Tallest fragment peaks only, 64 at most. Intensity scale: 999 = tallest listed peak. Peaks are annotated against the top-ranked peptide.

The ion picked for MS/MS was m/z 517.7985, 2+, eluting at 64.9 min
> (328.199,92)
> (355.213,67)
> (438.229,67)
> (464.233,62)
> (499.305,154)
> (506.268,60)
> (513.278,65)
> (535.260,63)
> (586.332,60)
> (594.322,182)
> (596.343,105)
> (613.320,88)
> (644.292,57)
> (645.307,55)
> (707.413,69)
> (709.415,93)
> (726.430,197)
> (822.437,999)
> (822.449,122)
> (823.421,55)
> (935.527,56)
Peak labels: 594.322 y_6 | 707.413 y_7 +L | 822.437 y_8 +D | 935.527 y_9 +I
Peptide call: VIDLSFAAAK (prob. 0.90)
Mods: none | Calculated mass: 1033.5808 Da | Precursor error: +1.6 ppm | Share of listed intensity explained: 47% | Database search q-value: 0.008 | Neutral mass: 1033.582 Da | Residues whose order the peaks leave open: S5-K10

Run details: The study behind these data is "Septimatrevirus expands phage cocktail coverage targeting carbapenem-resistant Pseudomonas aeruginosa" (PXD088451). The protein sample was treated with trypsin for digestion. Instrument used: timsTOF HT.